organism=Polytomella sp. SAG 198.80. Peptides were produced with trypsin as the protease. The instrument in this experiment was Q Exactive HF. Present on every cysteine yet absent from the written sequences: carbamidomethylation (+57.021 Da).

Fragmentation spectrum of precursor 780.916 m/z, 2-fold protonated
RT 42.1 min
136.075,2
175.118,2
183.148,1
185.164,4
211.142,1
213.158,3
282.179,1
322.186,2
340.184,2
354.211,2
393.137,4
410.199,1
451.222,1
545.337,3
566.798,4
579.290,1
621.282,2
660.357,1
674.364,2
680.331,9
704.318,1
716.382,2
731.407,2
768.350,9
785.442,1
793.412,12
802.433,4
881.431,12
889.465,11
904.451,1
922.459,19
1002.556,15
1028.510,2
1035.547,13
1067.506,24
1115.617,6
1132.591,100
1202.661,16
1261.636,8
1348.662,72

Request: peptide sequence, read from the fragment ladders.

Precursor (2+) at m/z 780.916: neutral mass 1559.817 Da.

The y ions, taken from the C-terminus, build up from water plus a proton (19.018):
y1 175.118: +156.100 = R
y2 322.186: +147.068 = F
y3 451.222: +129.036 = E
y4 579.290: +128.068 = Q
y5 680.331: +101.041 = T
y6 793.412: +113.081 = L/I
y7 922.459: +129.047 = E
y8 1035.547: +113.088 = L/I
y9 1132.591: +97.044 = P
y10 1261.636: +129.045 = E
y11 1348.662: +87.026 = S
Step from the final y ion to the whole peptide (MH+): 212.16 = tentatively L/I + V, order unknown

Sequence with mass gaps: [212.16]SEPLELTQEFR. Read L as L or I.

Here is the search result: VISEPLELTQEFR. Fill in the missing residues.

212.16 Da is VI, whose residues add up to 212.152.
Total: 1559.820 Da calculated, 1559.817 Da from the precursor.

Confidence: very strong, 99%
Matched peaks: y9 at 1132.591 | y11 at 1348.662 | y7 at 922.459 | y8 at 1035.547 | y6 at 793.412 | y5 at 680.331 | y10 at 1261.636 | y9²⁺ at 566.798 | a2 at 185.164 | b2 at 213.158 | y1 at 175.118 | int(EPL) at 340.184 | y2 at 322.186 | b3-H2O at 282.179 | y4 at 579.290 | y7-H2O at 904.451 | int(PL) at 211.142 | int(PL-CO) at 183.148 | y3 at 451.222
Likely co-fragmented peptide: ASSISIISAADGSLIR/2 at m/z 780.93, with y5 at 545.337 | y8 at 802.433 | y9 at 889.465 | y10 at 1002.556 | y12 at 1202.661